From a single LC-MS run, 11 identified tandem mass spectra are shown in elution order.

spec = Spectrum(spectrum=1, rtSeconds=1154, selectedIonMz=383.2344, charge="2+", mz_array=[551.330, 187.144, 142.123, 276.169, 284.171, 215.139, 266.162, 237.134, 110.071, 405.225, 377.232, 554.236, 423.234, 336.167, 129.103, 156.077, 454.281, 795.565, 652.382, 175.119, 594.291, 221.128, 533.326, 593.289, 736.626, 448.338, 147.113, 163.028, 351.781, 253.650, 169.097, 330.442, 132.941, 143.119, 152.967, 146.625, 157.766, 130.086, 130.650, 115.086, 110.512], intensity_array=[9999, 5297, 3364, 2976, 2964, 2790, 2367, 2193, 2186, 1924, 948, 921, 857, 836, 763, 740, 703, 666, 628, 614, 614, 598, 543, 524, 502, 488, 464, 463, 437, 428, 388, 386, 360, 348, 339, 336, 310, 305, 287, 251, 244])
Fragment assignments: 147.113 [y1], 284.171 [y2], 454.281 [y4], 551.330 [y5], 276.169 [y5^2], 652.382 [y6], 215.139 [b2], 129.103 [y1-H2O], 130.086 [y1-NH3], 266.162 [y2-H2O], 187.144 [a2], 169.097 [internal PA], 237.134 [internal VH], 405.225 [internal PAVH], 110.071 [Imm-H]
Match: ITPAVHK
Confidence: secure
Cleavages seen: 5 of 6
Source protein: N(6)-adenine-specific methyltransferase METTL4 (METTL4, Q8N3J2)

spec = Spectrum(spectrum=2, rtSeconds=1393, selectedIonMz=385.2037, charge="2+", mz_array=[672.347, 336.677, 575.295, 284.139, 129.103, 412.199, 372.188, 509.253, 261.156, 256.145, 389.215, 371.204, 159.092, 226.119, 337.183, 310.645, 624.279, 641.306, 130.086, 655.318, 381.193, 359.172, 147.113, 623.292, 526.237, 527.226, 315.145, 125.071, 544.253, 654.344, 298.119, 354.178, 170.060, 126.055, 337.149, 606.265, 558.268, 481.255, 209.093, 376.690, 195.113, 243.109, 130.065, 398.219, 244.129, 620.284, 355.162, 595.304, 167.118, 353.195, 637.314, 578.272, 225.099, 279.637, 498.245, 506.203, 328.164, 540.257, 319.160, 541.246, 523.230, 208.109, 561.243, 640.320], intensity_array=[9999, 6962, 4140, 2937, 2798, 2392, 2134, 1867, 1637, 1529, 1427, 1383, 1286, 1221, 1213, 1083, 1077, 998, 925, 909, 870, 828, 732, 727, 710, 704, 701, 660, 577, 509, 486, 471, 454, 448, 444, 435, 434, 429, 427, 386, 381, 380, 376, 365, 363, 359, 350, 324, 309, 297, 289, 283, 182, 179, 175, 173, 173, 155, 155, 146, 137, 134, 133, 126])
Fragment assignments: 147.113 [y1], 261.156 [y2], 389.215 [y3], 575.295 [y4], 672.347 [y5], 336.677 [y5^2], 195.113 [b2], 381.193 [b3], 509.253 [b4], 623.292 [b5], 129.103 [y1-H2O], 130.086 [y1-NH3], 244.129 [y2-NH3], 371.204 [y3-H2O], 372.188 [y3-NH3], 558.268 [y4-NH3], 279.637 [y4-NH3^2], 655.318 [y5-NH3], 328.164 [y5-NH3^2], 606.265 [b5-NH3], 167.118 [a2], 353.195 [a3], 481.255 [a4], 376.690 [prec-NH3^2], 243.109 [internal QN], 256.145 [internal PW-CO], 284.139 [internal PW], 315.145 [internal WQ], 412.199 [internal PWQ], 159.092 [Imm-W]
Match: PPWQNK
Confidence: secure
Cleavages seen: 5 of 5
Source protein: N(6)-adenine-specific methyltransferase METTL4 (METTL4, Q8N3J2)

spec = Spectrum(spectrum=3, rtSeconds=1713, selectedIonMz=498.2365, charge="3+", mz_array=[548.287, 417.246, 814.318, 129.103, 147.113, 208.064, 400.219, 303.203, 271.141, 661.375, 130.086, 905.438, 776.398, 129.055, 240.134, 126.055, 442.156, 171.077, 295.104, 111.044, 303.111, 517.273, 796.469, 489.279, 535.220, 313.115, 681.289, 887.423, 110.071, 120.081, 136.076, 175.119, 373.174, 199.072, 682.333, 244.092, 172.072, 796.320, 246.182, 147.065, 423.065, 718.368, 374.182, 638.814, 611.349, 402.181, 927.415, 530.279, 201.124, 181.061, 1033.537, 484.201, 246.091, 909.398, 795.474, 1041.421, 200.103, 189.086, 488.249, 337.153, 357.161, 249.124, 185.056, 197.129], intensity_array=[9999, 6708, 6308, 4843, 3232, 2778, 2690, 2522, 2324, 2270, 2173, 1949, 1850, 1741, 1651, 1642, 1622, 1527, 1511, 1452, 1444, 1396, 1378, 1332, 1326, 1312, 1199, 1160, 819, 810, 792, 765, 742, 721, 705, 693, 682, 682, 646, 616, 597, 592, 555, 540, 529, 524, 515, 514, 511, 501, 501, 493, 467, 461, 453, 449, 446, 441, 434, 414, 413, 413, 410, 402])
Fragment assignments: 147.113 [y1], 246.182 [y2], 303.203 [y3], 417.246 [y4], 548.287 [y5], 661.375 [y6], 776.398 [y7], 905.438 [y8], 1033.537 [y9], 517.273 [y9^2], 638.814 [y11^2], 682.333 [y12^2], 129.103 [y1-H2O], 130.086 [y1-NH3], 400.219 [y4-NH3], 887.423 [y8-H2O], 199.072 [b2-H2O], 313.115 [b3-H2O], 442.156 [b4-H2O], 814.318 [b7-H2O], 927.415 [b8-H2O], 189.086 [a2], 172.072 [internal NG], 244.092 [internal NE], 246.091 [internal MN], 271.141 [internal NGV], 303.111 [internal MNG], 373.174 [internal KED], 402.181 [internal MNGV]
Match: Q(+0.98)SNEKEDLMNGVK
Confidence: secure
Cleavages seen: 11 of 12
Source protein: N(6)-adenine-specific methyltransferase METTL4 (METTL4, Q8N3J2)

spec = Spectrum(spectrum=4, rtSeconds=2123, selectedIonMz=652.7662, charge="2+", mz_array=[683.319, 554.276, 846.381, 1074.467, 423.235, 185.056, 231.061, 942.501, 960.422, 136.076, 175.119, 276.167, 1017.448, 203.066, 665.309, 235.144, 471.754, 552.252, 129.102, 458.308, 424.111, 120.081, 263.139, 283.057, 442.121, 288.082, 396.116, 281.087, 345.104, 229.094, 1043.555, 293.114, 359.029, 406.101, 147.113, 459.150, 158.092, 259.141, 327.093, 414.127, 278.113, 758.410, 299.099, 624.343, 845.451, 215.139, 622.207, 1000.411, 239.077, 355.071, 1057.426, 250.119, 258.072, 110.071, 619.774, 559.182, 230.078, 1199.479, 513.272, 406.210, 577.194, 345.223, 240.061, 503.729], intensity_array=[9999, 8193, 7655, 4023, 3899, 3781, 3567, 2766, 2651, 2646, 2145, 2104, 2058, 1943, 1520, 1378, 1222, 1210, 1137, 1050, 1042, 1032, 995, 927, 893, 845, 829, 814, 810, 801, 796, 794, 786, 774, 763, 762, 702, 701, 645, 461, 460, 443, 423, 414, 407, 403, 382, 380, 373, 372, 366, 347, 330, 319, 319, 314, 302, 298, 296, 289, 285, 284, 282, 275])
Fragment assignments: 175.119 [y1], 276.167 [y2], 423.235 [y3], 554.276 [y4], 683.319 [y5], 846.381 [y6], 960.422 [y7], 1017.448 [y8], 1074.467 [y9], 231.061 [b2], 288.082 [b3], 345.104 [b4], 459.150 [b5], 622.207 [b6], 158.092 [y1-NH3], 259.141 [y2-NH3], 406.210 [y3-NH3], 665.309 [y5-H2O], 1000.411 [y8-NH3], 327.093 [b4-H2O], 442.121 [b5-NH3], 203.066 [a2], 229.094 [internal GGN], 230.078 [internal DGG], 250.119 [internal NY-CO], 278.113 [internal NY], 293.114 [internal YE], 120.081 [Imm-F], 136.076 [Imm-Y]
Match: DDGGNYEMFTR
Confidence: secure
Cleavages seen: 9 of 10
Source protein: N(6)-adenine-specific methyltransferase METTL4 (METTL4, Q8N3J2)

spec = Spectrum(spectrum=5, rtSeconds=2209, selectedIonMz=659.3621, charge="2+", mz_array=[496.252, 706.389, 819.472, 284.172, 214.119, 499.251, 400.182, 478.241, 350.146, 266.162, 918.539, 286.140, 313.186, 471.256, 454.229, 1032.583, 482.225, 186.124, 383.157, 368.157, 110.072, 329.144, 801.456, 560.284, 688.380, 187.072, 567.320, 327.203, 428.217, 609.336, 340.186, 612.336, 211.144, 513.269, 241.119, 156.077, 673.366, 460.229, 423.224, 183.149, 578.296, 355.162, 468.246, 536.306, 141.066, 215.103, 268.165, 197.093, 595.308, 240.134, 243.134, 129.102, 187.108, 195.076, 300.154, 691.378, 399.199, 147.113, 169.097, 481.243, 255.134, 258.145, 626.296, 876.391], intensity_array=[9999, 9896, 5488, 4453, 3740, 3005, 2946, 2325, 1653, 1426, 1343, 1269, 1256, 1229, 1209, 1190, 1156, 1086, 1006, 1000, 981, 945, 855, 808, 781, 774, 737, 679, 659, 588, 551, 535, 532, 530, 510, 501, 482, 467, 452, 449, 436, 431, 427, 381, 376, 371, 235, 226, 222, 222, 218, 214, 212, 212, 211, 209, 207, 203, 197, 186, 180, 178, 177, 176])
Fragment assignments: 147.113 [y1], 284.172 [y2], 399.199 [y3], 496.252 [y4], 609.336 [y5], 706.389 [y6], 819.472 [y7], 918.539 [y8], 1032.583 [y9], 187.072 [b2], 286.140 [b3], 400.182 [b4], 499.251 [b5], 612.336 [b6], 129.102 [y1-H2O], 266.162 [y2-H2O], 478.241 [y4-H2O], 688.380 [y6-H2O], 801.456 [y7-H2O], 383.157 [b4-NH3], 481.243 [b5-H2O], 482.225 [b5-NH3], 595.308 [b6-NH3], 691.378 [b7-H2O], 258.145 [a3], 471.256 [a5], 183.149 [internal LP-CO], 186.124 [internal VN-CO], 187.108 [internal DV-CO], 211.144 [internal LP], 214.119 [internal VN], 215.103 [internal DV], 313.186 [internal VNV], 327.203 [internal NVL], 329.144 [internal DVN], 350.146 [internal PDH], 423.224 [internal PIPD], 428.217 [internal DVNV], 560.284 [internal PIPDH], 110.072 [Imm-H]
Match: ADVNVLPIPDHK
Confidence: secure
Cleavages seen: 10 of 11
Source protein: N(6)-adenine-specific methyltransferase METTL4 (METTL4, Q8N3J2)

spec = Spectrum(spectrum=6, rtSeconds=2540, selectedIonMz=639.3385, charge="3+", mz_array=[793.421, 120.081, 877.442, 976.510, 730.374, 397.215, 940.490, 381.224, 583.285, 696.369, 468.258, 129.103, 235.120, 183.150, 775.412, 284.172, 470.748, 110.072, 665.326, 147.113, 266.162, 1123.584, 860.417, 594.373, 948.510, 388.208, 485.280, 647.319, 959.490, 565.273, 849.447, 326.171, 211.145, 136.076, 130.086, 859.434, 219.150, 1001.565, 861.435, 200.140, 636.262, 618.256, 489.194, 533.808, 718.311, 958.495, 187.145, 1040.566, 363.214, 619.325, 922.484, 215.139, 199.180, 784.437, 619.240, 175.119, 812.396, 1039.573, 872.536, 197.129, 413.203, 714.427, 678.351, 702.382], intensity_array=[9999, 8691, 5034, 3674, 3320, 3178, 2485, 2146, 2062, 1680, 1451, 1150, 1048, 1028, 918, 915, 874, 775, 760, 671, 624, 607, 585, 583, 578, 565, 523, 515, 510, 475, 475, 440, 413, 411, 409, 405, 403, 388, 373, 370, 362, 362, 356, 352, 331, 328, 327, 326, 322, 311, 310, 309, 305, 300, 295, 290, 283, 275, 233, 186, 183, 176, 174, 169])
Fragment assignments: 147.113 [y1], 284.172 [y2], 381.224 [y3], 468.258 [y4], 583.285 [y5], 696.369 [y6], 793.421 [y7], 397.215 [y7^2], 940.490 [y8], 470.748 [y8^2], 730.374 [b7], 877.442 [b8], 976.510 [b9], 1123.584 [b10], 129.103 [y1-H2O], 130.086 [y1-NH3], 266.162 [y2-H2O], 363.214 [y3-H2O], 565.273 [y5-H2O], 775.412 [y7-H2O], 388.208 [y7-H2O^2], 922.484 [y8-H2O], 859.434 [b8-H2O], 860.417 [b8-NH3], 958.495 [b9-H2O], 959.490 [b9-NH3], 702.382 [a7], 849.447 [a8], 183.150 [internal PL-CO], 187.145 [internal IT-CO], 197.129 [internal IT-H2O], 211.145 [internal PL], 215.139 [internal IT], 235.120 [internal PH], 326.171 [internal PLD], 413.203 [internal PLDS], 647.319 [internal PLDSPH], 110.072 [Imm-H], 120.081 [Imm-F]
Match: KITNSGEFVFPLDSPHK
Confidence: secure
Cleavages seen: 10 of 16
Source protein: N(6)-adenine-specific methyltransferase METTL4 (METTL4, Q8N3J2)

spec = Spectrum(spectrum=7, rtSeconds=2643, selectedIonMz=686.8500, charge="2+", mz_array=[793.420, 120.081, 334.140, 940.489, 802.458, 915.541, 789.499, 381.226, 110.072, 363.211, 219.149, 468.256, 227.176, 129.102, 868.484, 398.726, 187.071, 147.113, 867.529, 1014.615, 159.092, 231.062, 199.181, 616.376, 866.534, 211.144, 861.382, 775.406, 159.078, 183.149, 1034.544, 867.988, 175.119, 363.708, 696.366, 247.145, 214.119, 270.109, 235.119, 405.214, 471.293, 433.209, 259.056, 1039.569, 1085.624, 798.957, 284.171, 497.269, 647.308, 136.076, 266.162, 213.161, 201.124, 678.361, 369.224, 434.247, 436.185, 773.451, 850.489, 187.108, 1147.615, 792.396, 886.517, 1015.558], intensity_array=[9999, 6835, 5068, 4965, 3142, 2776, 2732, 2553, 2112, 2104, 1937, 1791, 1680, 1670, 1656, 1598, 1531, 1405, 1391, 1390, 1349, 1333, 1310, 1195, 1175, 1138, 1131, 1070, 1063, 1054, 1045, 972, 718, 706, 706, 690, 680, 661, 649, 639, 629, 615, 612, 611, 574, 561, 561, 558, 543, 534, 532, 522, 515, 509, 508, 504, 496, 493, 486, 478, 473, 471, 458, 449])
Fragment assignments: 147.113 [y1], 284.171 [y2], 381.226 [y3], 468.256 [y4], 696.366 [y6], 793.420 [y7], 940.489 [y8], 187.071 [b2], 334.140 [b3], 433.209 [b4], 129.102 [y1-H2O], 266.162 [y2-H2O], 363.211 [y3-H2O], 678.361 [y6-H2O], 775.406 [y7-H2O], 159.078 [a2], 405.214 [a4], 183.149 [internal PL-CO], 211.144 [internal PL], 219.149 [internal FV-CO], 235.119 [internal PH], 247.145 [internal FV], 110.072 [Imm-H], 120.081 [Imm-F]
Match: GEFVFPLDSPHK
Confidence: secure
Cleavages seen: 9 of 11
Source protein: N(6)-adenine-specific methyltransferase METTL4 (METTL4, Q8N3J2)

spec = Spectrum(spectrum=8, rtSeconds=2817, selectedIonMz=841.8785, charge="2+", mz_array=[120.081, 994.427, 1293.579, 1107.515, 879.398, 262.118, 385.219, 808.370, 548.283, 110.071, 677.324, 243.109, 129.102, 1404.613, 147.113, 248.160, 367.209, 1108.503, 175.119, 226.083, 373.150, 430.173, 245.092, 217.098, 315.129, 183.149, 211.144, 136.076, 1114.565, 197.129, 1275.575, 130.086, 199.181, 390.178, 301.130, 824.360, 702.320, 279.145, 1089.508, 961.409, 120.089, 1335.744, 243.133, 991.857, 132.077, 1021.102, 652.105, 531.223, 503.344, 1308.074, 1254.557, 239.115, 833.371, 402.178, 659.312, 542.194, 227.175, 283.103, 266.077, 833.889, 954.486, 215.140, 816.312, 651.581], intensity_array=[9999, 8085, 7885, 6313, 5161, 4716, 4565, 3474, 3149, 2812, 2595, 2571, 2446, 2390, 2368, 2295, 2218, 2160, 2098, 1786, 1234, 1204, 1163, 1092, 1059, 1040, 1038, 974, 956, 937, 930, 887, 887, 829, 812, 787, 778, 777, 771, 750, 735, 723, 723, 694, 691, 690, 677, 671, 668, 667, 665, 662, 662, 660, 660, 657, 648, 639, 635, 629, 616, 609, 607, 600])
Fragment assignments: 147.113 [y1], 248.160 [y2], 385.219 [y3], 548.283 [y4], 677.324 [y5], 808.370 [y6], 879.398 [y7], 994.427 [y8], 1107.515 [y9], 1293.579 [y11], 262.118 [b2], 390.178 [b3], 129.102 [y1-H2O], 130.086 [y1-NH3], 367.209 [y3-H2O], 659.312 [y5-H2O], 1089.508 [y9-H2O], 1275.575 [y11-H2O], 1404.613 [y12-NH3], 702.320 [y12-H2O^2], 245.092 [b2-NH3], 373.150 [b3-NH3], 430.173 [b4-NH3], 833.371 [prec-NH3^2], 215.140 [internal EL-CO], 239.115 [internal HT], 243.109 [internal NQ], 243.133 [internal EL], 301.130 [internal YH], 315.129 [internal QGE], 402.178 [internal YHT], 531.223 [internal EYHT], 110.071 [Imm-H], 120.081 [Imm-F], 136.076 [Imm-Y]
Match: FNQGELDAMEYHTK
Confidence: secure
Cleavages seen: 11 of 13
Source protein: N(6)-adenine-specific methyltransferase METTL4 (METTL4, Q8N3J2)

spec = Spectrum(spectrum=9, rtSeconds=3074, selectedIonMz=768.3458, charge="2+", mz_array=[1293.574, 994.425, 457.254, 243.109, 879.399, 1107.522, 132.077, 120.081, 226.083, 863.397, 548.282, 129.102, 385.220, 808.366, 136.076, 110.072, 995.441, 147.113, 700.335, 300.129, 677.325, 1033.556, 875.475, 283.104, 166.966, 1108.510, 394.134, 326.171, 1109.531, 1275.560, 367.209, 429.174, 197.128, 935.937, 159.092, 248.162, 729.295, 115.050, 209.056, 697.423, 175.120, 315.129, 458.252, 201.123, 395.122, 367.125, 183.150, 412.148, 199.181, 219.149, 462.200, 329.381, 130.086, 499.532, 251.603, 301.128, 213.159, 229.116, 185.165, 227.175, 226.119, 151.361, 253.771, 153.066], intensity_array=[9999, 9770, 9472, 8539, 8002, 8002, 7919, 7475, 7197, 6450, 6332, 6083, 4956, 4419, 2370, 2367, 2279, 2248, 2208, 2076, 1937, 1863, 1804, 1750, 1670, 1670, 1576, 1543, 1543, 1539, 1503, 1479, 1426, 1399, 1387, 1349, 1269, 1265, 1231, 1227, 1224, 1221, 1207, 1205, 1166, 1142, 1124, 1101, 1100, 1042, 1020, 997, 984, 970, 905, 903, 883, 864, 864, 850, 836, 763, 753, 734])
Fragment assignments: 147.113 [y1], 248.162 [y2], 385.220 [y3], 548.282 [y4], 677.325 [y5], 808.366 [y6], 879.399 [y7], 994.425 [y8], 1107.522 [y9], 1293.574 [y11], 243.109 [b2], 300.129 [b3], 429.174 [b4], 129.102 [y1-H2O], 130.086 [y1-NH3], 367.209 [y3-H2O], 1275.560 [y11-H2O], 226.083 [b2-NH3], 283.104 [b3-NH3], 412.148 [b4-NH3], 301.128 [internal YH], 315.129 [internal QGE], 110.072 [Imm-H], 136.076 [Imm-Y]
Match: NQGELDAMEYHTK
Confidence: secure
Cleavages seen: 11 of 12
Source protein: N(6)-adenine-specific methyltransferase METTL4 (METTL4, Q8N3J2)

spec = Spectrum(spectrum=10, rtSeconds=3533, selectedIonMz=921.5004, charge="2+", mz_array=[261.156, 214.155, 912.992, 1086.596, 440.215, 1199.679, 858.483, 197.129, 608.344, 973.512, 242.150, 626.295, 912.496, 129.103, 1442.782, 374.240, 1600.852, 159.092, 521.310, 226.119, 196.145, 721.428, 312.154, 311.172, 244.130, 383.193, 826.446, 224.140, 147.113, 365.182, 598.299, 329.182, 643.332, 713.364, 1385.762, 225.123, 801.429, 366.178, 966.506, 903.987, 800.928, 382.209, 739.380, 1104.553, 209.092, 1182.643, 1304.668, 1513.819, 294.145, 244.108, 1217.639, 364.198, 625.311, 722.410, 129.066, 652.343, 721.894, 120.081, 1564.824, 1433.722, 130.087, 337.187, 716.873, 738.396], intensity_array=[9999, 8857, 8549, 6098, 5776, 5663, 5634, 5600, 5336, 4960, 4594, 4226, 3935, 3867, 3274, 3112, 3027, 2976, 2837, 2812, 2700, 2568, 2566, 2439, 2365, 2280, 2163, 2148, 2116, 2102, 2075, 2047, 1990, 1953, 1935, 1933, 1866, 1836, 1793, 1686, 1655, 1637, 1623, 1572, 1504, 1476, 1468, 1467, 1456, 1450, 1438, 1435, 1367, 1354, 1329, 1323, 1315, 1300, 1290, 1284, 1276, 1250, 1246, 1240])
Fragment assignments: 147.113 [y1], 261.156 [y2], 374.240 [y3], 521.310 [y4], 608.344 [y5], 721.428 [y6], 858.483 [y7], 973.512 [y8], 1086.596 [y9], 1199.679 [y10], 1385.762 [y11], 1442.782 [y12], 721.894 [y12^2], 1513.819 [y13], 1600.852 [y14], 800.928 [y14^2], 242.150 [b2], 329.182 [b3], 129.103 [y1-H2O], 130.087 [y1-NH3], 244.130 [y2-NH3], 1182.643 [y10-NH3], 224.140 [b2-H2O], 225.123 [b2-NH3], 311.172 [b3-H2O], 312.154 [b3-NH3], 382.209 [b4-H2O], 383.193 [b4-NH3], 440.215 [b5-NH3], 625.311 [b6-H2O], 626.295 [b6-NH3], 738.396 [b7-H2O], 739.380 [b7-NH3], 966.506 [b9-H2O], 1104.553 [b10-NH3], 1217.639 [b11-NH3], 1304.668 [b12-NH3], 652.343 [b12-H2O^2], 1564.824 [b14-NH3], 214.155 [a2], 912.496 [prec-H2O^2], 912.992 [prec-NH3^2], 129.066 [internal AG], 244.108 [internal GW], 366.178 [internal LDH], 120.081 [Imm-F], 159.092 [Imm-W], 801.429 [y14^2 isotope]
Match: QLSAGWLLDHLSFINK
Confidence: secure
Cleavages seen: 14 of 15
Source protein: N(6)-adenine-specific methyltransferase METTL4 (METTL4, Q8N3J2)

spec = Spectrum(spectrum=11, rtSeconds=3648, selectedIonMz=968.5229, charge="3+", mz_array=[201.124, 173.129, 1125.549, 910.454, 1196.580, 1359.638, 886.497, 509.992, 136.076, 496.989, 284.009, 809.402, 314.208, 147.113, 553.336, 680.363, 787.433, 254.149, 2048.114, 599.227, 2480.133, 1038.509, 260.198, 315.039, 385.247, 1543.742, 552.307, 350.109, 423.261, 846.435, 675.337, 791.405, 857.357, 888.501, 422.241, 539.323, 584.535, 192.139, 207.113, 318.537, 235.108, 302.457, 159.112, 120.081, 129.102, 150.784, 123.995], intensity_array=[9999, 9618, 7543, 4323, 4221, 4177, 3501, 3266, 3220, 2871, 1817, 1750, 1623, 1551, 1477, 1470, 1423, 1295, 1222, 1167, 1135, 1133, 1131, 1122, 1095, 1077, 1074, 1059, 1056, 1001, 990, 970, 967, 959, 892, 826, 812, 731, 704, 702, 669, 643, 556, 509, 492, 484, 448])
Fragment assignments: 147.113 [y1], 260.198 [y2], 423.261 [y3], 552.307 [y4], 680.363 [y5], 809.402 [y6], 910.454 [y7], 1038.509 [y8], 1125.549 [y9], 1196.580 [y10], 1359.638 [y11], 129.102 [y1-H2O], 791.405 [y6-H2O], 120.081 [b2-H2O^2], 553.336 [b5-NH3], 173.129 [internal TV-CO], 201.124 [internal TV], 207.113 [internal FS-CO], 235.108 [internal FS], 314.208 [internal TVL], 385.247 [internal TVLA], 136.076 [Imm-Y]
Match: QKTVLASVFSVLSAIYASQTEQEYLK
Confidence: probable
Cleavages seen: 11 of 25
Source protein: Protein SAAL1 (SAAL1, Q96ER3)

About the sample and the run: The sample material stems from Homo sapiens. Spectra were acquired by HCD fragmentation.